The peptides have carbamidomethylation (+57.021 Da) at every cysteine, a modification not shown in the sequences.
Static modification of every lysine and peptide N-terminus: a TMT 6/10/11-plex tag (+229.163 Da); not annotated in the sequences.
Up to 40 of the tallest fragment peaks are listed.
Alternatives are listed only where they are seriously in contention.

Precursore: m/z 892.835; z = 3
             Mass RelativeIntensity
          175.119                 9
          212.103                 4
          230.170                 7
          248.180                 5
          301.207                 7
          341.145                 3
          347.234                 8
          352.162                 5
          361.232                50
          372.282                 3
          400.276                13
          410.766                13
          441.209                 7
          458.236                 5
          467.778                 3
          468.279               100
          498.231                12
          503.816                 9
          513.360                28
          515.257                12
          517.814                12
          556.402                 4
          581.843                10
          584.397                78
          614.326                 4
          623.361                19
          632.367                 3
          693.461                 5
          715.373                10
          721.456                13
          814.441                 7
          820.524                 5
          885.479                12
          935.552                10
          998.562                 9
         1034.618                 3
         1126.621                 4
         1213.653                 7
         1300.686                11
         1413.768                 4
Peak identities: 175.119: y1, 458.236: y4, 515.257: y5, 614.326: y6, 715.373: y7, 814.441: y8, 885.479: y9, 998.562: y10, 1126.621: y11, 1213.653: y12, 1300.686: y13, 1413.768: y14, 301.207: b1, 400.276: b2, 513.360: b3, 584.397: b4, 721.456: b5, 361.232: b5++, 820.524: b6, 410.766: b6++, 935.552: b7, 468.279: b7++, 1034.618: b8, 517.814: b8++, 581.843: b9++, 632.367: b10++, 441.209: y4-NH3, 498.231: y5-NH3, 623.361: b10-H2O++, 372.282: a2, 556.402: a4, 693.461: a5, 212.103: internal-GPG, 341.145: internal-GPGE, 352.162: internal-HVD, 230.170: cleaved tag
Peptide call: AVLAHVDVQTLSSQLAVTVGPGER
Estimated confidence: 99%
Cleavages seen: 21 of 23 | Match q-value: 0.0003 | From protein: Immunoglobulin superfamily member 8 (Igsf8, A0A8I6ANQ3) | Residues: 339-362 | Precursor neutral mass: 2675.483 Da

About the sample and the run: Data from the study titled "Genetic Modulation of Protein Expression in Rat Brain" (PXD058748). Taxonomy: Rattus norvegicus. Sample conditions: material: whole brain. Proteins were proteolysed with trypsin. Instrument used: Orbitrap Fusion. Fragmentation used: HCD.